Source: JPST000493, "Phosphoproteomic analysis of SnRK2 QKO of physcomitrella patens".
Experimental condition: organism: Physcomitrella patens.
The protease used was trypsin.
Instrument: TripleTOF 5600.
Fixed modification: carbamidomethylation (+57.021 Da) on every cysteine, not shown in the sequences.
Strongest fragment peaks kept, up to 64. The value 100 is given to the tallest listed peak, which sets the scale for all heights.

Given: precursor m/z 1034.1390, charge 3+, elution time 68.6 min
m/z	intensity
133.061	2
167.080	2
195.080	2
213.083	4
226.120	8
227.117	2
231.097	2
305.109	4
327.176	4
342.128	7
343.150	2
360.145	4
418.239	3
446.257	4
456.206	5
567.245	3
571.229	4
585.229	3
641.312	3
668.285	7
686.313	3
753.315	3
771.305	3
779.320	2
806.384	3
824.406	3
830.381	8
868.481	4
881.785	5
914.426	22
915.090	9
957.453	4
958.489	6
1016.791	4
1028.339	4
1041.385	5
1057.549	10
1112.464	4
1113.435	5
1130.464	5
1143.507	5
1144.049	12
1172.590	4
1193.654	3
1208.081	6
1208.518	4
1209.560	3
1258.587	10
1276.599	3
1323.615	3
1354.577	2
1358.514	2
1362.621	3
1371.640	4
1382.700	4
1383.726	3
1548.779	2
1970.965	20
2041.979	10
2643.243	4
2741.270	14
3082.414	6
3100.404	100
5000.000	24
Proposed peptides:
  ETEPQTEDEAPRAPS[Phospho]PIDVKPDSLLDGN: 0.99
Mods: phosphorylation on S15 | Elemental formula: C127H203N34O54P | Calculated monoisotopic mass: 3099.3921 Da | Precursor mass error: +1.0 ppm | Explained intensity: 63% | Precursor neutral mass: 3099.395 Da | Peptide ends: one end was not made by the enzyme | Order not fixed by the main ion series: E1-T2, P4-Q5, E7-E9, P11-S15, P16-I17, P21-L25, D26-G27
Peaks accounted for:
133.061	2	y1
167.080	2	?
195.080	2	?
213.083	4	b2-H2O
226.120	8	?
227.117	2	?
231.097	2	b2
305.109	4	y3
327.176	4	?
342.128	7	b3-H2O
343.150	2	?
360.145	4	b3
418.239	3	?
446.257	4	?
456.206	5	?
567.245	3	b5-H2O
571.229	4	?
585.229	3	?
641.312	3	int(PDSLLD)
668.285	7	b6-H2O
686.313	3	b6
753.315	3	?
771.305	3	?
779.320	2	?
806.384	3	?
824.406	3	?
830.381	8	y8
868.481	4	?
881.785	5	?
914.426	22	y25+++
915.090	9	?
957.453	4	?
958.489	6	y9
1016.791	4	?
1028.339	4	?
1041.385	5	b9-H2O
1057.549	10	y10
1112.464	4	?
1113.435	5	b10-NH3
1130.464	5	b10
1143.507	5	?
1144.049	12	?
1172.590	4	y11
1193.654	3	?
1208.081	6	y22++
1208.518	4	?
1209.560	3	?
1258.587	10	y23++
1276.599	3	?
1323.615	3	?
1354.577	2	?
1358.514	2	?
1362.621	3	y25-NH3++
1371.640	4	?
1382.700	4	y13
1383.726	3	?
1548.779	2	y15-H3PO4
1970.965	20	y18
2041.979	10	y19
2643.243	4	y25-H3PO4
2741.270	14	y25
3082.414	6	?
3100.404	100	precursor
5000.000	24	?